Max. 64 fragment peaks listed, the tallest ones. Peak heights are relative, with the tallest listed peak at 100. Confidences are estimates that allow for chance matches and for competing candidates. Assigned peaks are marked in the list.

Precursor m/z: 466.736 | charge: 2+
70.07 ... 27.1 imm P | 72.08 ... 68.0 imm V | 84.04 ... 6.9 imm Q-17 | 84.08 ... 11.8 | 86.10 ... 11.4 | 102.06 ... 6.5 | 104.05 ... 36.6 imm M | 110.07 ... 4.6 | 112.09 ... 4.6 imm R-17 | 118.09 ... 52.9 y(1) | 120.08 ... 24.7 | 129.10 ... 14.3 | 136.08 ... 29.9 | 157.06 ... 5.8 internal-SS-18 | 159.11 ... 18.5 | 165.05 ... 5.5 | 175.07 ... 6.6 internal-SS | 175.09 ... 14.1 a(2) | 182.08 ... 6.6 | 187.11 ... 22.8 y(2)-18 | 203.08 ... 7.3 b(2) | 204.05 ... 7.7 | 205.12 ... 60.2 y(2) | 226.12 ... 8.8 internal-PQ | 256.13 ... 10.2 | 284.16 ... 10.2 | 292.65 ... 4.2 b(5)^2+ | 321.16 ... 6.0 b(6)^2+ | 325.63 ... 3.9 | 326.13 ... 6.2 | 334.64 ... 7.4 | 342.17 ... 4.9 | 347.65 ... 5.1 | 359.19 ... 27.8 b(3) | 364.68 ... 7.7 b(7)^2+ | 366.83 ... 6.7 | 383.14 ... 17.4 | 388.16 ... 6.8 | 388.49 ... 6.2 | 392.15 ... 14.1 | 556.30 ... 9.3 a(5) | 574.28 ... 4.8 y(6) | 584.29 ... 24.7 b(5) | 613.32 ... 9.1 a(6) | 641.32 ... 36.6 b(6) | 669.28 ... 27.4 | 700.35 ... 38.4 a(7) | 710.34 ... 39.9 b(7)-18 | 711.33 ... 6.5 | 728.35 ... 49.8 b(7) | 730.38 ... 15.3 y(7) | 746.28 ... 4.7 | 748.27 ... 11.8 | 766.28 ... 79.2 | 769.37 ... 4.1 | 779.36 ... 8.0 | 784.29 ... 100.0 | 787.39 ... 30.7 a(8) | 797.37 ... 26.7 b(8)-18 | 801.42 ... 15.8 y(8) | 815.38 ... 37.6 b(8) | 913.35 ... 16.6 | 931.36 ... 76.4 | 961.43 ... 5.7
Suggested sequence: MARPQGSSV, probability 99%
Mods: none
Chemical formula: C37H65N13O13S
Explained intensity: 55%
Cleavages seen: 7 of 8
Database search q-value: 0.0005
Observed mass: 931.457 Da
Residues the ladder does not order: P4-Q5

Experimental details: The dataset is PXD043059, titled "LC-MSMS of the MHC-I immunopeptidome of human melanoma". Sample origin: Homo sapiens. The samples were not digested with a protease. For these measurements the instrument was orbitrap.